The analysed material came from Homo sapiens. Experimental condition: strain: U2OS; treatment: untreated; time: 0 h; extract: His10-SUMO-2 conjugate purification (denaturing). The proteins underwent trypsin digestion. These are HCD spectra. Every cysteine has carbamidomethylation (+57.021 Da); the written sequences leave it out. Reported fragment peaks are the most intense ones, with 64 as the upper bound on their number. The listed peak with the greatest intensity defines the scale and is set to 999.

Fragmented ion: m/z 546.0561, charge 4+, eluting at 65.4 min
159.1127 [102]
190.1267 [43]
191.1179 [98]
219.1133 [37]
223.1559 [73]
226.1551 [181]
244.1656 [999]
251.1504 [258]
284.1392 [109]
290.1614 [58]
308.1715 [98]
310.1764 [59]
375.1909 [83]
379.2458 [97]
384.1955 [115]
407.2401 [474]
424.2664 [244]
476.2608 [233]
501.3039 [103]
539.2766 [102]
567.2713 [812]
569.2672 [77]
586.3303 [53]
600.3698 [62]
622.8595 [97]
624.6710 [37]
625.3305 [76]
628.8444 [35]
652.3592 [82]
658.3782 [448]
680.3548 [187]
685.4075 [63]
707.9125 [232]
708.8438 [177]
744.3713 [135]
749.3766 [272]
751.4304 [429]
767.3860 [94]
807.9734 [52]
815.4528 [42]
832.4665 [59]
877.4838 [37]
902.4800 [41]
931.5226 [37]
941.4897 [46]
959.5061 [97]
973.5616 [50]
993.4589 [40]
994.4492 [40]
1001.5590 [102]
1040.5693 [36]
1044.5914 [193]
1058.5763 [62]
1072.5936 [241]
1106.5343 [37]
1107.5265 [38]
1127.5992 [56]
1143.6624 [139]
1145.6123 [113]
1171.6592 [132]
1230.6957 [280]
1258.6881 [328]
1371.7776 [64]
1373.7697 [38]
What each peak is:
  244.17 y2
  567.27 b5
  407.24 b4
  658.38 y12^2+
  751.43 y14^2+
  749.38 b7-18
  251.15 b2
  707.91 y13^2+
  680.35 b6
  226.16 y2-18
  384.20 b7^2+
  284.14 b5^2+
  501.30 y5
  539.28 a5
  308.17 b3
  379.25 a4
  622.86 y11^2+
  767.39 b7
  375.19 b7-18^2+
  652.36 a6
  223.16 a2
  600.37 y6
  290.16 b3-18
  807.97 y15^2+
Proposed peptide: HIGVCISVANNRLFVGSIPK - 50%; or HLGVCISVANNRLFVGSIPK - 50%
The I/L forms fit the peaks equally well.
Measured neutral mass: 2180.195 Da